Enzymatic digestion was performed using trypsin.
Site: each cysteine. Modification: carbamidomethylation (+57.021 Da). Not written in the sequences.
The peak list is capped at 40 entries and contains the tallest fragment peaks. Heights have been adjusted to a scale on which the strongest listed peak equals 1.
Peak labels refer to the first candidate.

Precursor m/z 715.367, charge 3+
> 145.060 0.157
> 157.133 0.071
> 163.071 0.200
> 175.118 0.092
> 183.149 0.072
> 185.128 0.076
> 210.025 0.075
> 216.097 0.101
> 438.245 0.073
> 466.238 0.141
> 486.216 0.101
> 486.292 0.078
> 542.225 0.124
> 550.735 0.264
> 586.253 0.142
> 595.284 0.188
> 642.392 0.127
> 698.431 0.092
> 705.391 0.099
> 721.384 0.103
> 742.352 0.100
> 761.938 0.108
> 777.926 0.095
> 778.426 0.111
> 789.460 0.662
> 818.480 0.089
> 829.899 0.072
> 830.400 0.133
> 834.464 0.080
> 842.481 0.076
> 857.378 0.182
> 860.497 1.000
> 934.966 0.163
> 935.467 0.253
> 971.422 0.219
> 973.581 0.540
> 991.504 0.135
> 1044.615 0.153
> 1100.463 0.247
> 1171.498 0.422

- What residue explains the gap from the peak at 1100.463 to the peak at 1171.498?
  They sit 71.035 apart, and that matches alanine (A) (residue mass 71.037).

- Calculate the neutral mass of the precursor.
  2143.079 Da, obtained as 3 × (m/z − 1.00728).

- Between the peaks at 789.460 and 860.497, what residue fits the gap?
  The gap is 71.037, which matches alanine (A), residue mass 71.037.

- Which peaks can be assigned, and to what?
  163.071 = y2, 486.292 = y5, 642.392 = y6, 789.460 = y7, 860.497 = y8, 973.581 = y9, 1044.615 = y10, 216.097 = b2, 466.238 = b4, 595.284 = b5, 742.352 = b6, 857.378 = b7, 971.422 = b8, 486.216 = b8^2, 1100.463 = b9, 550.735 = b9^2, 1171.498 = b10, 586.253 = b10^2, 829.899 = b14^2, 934.966 = b16^2, 991.504 = b17^2, 145.060 = y2-H2O, 842.481 = y8-H2O, 542.225 = b9-NH3^2, 438.245 = a4, 157.133 = internal AL-CO, 185.128 = internal AL, 830.400 = b14^2 M+1, 935.467 = b16^2 M+1

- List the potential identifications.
  TNLHEFDNEALAFRPILGS
Reliability: high

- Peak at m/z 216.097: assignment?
  The peak at m/z 216.097 comes from b2, that is, the first 2 residues (TN), charge 1+.

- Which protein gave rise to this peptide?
  SUPPRESSOR-OF-WHITE-APRICOT/SURP RNA-binding domain containing protein 1 (SWAP1, O49570), residues 342 to 360.

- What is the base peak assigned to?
  Ion: y8. m/z: 860.497. Corresponds to the last 8 residues (AFRPILGS), charge 1+.

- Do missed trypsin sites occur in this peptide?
  None were missed.